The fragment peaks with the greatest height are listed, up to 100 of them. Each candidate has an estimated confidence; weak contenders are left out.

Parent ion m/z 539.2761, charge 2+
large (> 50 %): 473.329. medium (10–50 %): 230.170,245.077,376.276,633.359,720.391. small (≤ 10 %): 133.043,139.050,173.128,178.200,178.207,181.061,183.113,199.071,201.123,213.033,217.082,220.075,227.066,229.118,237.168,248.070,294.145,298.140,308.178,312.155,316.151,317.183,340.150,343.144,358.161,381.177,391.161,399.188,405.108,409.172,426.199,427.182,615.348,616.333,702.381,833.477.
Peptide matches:
#1 EDLSC[Carbamidomethyl]PK[TMT6plex]	0.99
Chemical formula: C42[13C]4H77N10[15N]O16S | Precursor error: +0.1 ppm | Share of listed intensity explained: 84% | Bond coverage: 5 of 6 | Order taken from the database: E1-D2
Fragment matches:
imm(C(cam))	133.043
int(LS-28)	173.128
int(LS-18)	183.113
int(LS)	201.123
a2	217.082
int(SC[Carbamidomethyl]-28)	220.075
b2-18	227.066
int(DL)	229.118
cleaved tag	230.170
b2	245.077
int(SC[Carbamidomethyl])	248.070
int(DLS-18)	298.140
int(DLS)	316.151
b3-18	340.150
b3	358.161
y1	376.276
b4-18	427.182
y2	473.329
y3-18	615.348
y3-17	616.333
y3	633.359
y4-18	702.381
y4	720.391
y5	833.477

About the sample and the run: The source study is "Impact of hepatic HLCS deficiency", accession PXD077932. The sample comes from Mus musculus. Sample details: run type: fraction series; material: liver; genotype: Hlcs floxed; time: 24 h fasted; tmt mix: eGFP-injected control and iCre-injected Hlcs liver knockout; fraction: 15. The protease here was trypsin. MS instrument: Orbitrap Fusion Lumos | fragmentation: HCD.